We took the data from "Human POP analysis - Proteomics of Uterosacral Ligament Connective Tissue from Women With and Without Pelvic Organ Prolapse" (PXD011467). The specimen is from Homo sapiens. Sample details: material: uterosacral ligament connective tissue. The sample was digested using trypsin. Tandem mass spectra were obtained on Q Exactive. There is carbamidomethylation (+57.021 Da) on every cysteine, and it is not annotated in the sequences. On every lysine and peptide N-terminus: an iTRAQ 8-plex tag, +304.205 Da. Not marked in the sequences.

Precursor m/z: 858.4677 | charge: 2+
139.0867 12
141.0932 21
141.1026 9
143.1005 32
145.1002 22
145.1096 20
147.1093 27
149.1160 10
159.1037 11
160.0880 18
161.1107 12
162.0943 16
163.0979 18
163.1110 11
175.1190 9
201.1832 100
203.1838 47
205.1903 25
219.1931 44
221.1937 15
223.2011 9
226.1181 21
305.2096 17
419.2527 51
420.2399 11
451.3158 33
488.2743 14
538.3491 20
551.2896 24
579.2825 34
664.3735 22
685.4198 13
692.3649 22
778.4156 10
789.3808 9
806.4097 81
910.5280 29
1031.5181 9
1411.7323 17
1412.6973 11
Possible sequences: {"NCLNPQFSK": "confident, 99%"}
Calculated mass: 1714.9286 Da
Error: -4.5 ppm
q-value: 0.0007
From protein: Copine-3 (CPNE3, O75131)
Position in protein: 53-61
Organism: Homo sapiens
Residues the ladder does not order: P5-Q6
Peak assignments:
139.0867 12 ?
141.0932 21 ?
141.1026 9 ?
143.1005 32 ?
145.1002 22 ?
145.1096 20 ?
147.1093 27 ?
149.1160 10 ?
159.1037 11 ?
160.0880 18 ?
161.1107 12 ?
162.0943 16 ?
163.0979 18 ?
163.1110 11 ?
175.1190 9 ?
201.1832 100 ?
203.1838 47 ?
205.1903 25 ?
219.1931 44 ?
221.1937 15 ?
223.2011 9 ?
226.1181 21 ?
305.2096 17 cleaved tag
419.2527 51 b1
420.2399 11 ?
451.3158 33 y1
488.2743 14 ?
538.3491 20 y2
551.2896 24 a2
579.2825 34 b2
664.3735 22 a3
685.4198 13 y3
692.3649 22 b3
778.4156 10 a4
789.3808 9 b4-NH3
806.4097 81 b4
910.5280 29 y5
1031.5181 9 b6
1411.7323 17 ?
1412.6973 11 ?